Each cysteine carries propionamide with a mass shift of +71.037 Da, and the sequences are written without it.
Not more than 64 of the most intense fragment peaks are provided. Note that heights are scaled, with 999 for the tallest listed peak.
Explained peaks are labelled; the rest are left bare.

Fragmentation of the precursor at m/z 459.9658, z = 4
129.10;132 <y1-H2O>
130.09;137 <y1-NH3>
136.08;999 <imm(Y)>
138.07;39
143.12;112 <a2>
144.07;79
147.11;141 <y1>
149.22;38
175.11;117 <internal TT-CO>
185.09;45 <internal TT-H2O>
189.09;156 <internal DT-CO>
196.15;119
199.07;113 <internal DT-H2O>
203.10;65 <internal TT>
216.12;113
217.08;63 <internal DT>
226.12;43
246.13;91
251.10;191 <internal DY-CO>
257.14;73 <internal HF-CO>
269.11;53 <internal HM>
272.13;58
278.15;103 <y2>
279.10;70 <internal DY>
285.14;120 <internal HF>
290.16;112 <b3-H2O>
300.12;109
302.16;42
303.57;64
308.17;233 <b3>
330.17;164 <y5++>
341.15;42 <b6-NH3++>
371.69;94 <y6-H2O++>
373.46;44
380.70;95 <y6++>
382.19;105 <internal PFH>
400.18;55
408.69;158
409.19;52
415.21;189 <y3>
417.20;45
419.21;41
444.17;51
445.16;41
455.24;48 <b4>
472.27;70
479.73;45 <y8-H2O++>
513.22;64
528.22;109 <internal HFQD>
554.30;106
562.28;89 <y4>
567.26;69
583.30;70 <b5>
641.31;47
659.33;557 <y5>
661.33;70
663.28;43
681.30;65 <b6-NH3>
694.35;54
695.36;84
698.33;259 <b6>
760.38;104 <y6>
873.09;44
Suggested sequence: GIHFQDYDTTPFHMK - 99%
Modifications: none | Chemical formula: C84H117N21O24S | Calculated mass: 1835.8301 Da | Intensity explained: 72% | Bond coverage: 10 of 14 | Species: Bos taurus | Precursor neutral mass: 1835.834 Da | Order not fixed by the main ion series: G1-H3, Y7-T9

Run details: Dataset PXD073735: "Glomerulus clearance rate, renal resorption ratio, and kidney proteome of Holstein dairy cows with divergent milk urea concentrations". Organism: Bos taurus. Recorded for this sample: strain: German Holstein; material: kidney cortex and medulla; medium: total mixed ration, 15% crude protein. Digestion was done with trypsin. MS/MS acquired on Q Exactive HF.